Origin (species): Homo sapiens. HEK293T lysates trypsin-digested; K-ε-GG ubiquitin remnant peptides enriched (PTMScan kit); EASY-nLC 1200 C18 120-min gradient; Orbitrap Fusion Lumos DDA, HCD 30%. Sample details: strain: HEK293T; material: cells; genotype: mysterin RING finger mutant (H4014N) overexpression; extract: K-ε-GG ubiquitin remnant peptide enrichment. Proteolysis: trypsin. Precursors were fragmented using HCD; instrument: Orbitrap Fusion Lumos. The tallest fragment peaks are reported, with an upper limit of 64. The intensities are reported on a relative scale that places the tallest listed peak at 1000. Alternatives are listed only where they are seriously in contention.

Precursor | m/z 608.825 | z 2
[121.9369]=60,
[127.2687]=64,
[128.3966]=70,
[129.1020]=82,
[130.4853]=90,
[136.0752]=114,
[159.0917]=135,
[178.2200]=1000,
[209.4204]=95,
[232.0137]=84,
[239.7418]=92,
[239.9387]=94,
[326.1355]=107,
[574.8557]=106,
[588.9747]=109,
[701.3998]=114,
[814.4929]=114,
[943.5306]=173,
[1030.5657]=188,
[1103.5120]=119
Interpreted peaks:
* 701.40 = y5
* 814.49 = y6
* 943.53 = y7
* 1030.57 = y8
* 159.09 = W immonium
Possible identities:
- WSEIQK[GG]GVR | 99%
Calculated mass: 1215.6360 Da | Intensity explained: 24% | Cleavages seen: 4 of 8 | Organism: Homo sapiens | Order not fixed by the main ion series: Q5-R9